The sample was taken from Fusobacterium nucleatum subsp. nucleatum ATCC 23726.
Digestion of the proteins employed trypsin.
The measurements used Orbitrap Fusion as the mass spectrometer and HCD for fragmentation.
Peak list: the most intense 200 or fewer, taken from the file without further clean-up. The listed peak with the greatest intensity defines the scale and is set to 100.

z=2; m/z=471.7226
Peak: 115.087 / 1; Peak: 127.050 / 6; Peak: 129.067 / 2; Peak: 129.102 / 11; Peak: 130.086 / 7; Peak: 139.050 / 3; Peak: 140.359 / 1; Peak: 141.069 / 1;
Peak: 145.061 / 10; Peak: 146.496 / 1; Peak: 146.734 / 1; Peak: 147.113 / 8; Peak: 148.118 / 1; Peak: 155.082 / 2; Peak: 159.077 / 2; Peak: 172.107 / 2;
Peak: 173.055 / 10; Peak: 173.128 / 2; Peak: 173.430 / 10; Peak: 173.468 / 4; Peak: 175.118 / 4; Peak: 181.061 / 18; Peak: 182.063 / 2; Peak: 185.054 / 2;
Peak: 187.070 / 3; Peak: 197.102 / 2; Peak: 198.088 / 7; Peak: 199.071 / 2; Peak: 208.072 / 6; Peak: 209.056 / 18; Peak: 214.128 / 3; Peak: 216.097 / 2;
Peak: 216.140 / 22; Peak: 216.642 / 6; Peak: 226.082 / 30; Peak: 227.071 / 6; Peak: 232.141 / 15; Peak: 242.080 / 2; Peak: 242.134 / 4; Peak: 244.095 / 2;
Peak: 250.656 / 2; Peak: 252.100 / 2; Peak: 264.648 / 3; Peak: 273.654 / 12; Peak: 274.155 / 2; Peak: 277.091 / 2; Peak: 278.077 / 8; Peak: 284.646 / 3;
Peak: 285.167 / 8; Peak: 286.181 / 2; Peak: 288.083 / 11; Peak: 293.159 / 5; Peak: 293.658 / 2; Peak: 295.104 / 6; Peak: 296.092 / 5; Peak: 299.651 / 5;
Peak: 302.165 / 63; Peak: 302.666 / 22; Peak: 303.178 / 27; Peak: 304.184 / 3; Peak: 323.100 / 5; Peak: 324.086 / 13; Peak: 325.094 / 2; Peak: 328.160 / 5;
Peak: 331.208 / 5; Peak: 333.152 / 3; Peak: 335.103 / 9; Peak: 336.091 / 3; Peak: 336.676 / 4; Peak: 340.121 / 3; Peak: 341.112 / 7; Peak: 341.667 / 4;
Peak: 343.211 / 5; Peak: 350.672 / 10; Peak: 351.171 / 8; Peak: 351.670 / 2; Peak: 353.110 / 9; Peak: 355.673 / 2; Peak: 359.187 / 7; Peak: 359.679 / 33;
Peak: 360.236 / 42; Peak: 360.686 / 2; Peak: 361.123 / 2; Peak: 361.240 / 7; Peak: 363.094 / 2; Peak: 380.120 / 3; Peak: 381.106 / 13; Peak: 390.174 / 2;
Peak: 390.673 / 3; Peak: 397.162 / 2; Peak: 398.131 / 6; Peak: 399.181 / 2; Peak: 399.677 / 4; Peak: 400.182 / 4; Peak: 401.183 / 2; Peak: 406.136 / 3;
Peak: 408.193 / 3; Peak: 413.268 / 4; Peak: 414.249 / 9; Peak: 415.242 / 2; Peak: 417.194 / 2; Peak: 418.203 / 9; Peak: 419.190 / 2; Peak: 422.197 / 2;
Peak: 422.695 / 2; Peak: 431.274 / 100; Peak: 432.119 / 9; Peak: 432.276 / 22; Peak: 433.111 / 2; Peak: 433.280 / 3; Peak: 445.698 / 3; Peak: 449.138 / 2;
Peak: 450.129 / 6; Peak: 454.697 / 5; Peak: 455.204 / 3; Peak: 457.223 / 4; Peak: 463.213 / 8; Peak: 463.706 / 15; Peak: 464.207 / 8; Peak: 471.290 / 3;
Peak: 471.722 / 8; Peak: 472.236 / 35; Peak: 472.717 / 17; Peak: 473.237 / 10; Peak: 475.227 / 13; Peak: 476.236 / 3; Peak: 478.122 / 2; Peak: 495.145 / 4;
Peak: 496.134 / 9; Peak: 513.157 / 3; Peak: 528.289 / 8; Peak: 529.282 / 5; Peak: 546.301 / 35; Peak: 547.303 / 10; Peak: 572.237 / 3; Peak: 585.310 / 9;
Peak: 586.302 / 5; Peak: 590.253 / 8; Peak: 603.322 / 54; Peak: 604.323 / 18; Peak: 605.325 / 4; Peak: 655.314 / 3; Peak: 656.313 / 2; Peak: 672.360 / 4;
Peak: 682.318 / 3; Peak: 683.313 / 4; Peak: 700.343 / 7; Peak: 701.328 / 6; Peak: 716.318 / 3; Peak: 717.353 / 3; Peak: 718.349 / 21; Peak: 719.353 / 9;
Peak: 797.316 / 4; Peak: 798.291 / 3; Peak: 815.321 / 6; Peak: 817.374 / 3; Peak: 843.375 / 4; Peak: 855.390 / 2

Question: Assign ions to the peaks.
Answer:
| m/z | ion |
|---|---|
| 147.113 | y1 +K |
| 360.236 | y3 +GR |
| 431.274 | y4 +A |
| 216.140 | y4²⁺ |
| 546.301 | y5 +D |
| 273.654 | y5²⁺ |
| 603.322 | y6 +G |
| 302.165 | y6²⁺ |
| 359.187 | y7²⁺ +N |
| 226.082 | b2 +[Gln->pyro-Glu]-QN |
| 129.102 | y1-H2O |
| 130.086 | y1-NH3 |
| 343.211 | y3-NH3 |
| 414.249 | y4-NH3 |
| 528.289 | y5-H2O |
| 264.648 | y5-H2O²⁺ |
| 585.310 | y6-H2O |
| 293.159 | y6-H2O²⁺ |
| 700.343 | y7-NH3 |
| 350.672 | y7-NH3²⁺ |
| 208.072 | b2-H2O |
| 209.056 | b2-NH3 |
| 323.100 | b3-NH3 |
| 380.120 | b4-NH3 |
| 495.145 | b5-NH3 |
| 198.088 | a2 |
| 463.213 | precursor-NH3²⁺ |
| 471.722 | precursor²⁺ |
| 129.067 | internal-AG |
| 145.061 | internal-GD-CO |
| 159.077 | internal-DA-CO |
| 173.055 | internal-GD |
| 187.070 | internal-DA |
| 214.128 | internal-GR |
| 244.095 | internal-GDA |
| 285.167 | internal-AGR |
| 148.118 | y1 iso1 |
| 216.642 | y4²⁺ iso1 |
| 274.155 | y5²⁺ iso1 |
| 293.658 | y6-H2O²⁺ iso1 |
| 302.666 | y6²⁺ iso1 |
| 351.171 | y7-NH3²⁺ iso1 |
| 351.670 | y7-NH3²⁺ iso2 |
| 361.240 | y3 iso1 |
| 432.276 | y4 iso1 |
| 433.280 | y4 iso2 |
| 547.303 | y5 iso1 |
| 604.323 | y6 iso1 |
| 605.325 | y6 iso2 |

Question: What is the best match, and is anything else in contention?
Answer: [Gln->pyro-Glu]-QNNGDAGRK
Certainty: 0.99

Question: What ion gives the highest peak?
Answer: The peak at m/z 431.274 is y4: the last 4 residues (AGRK), charge 1+.

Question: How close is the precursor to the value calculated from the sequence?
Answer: The calculated m/z is 471.7230, so the error is -0.9 ppm.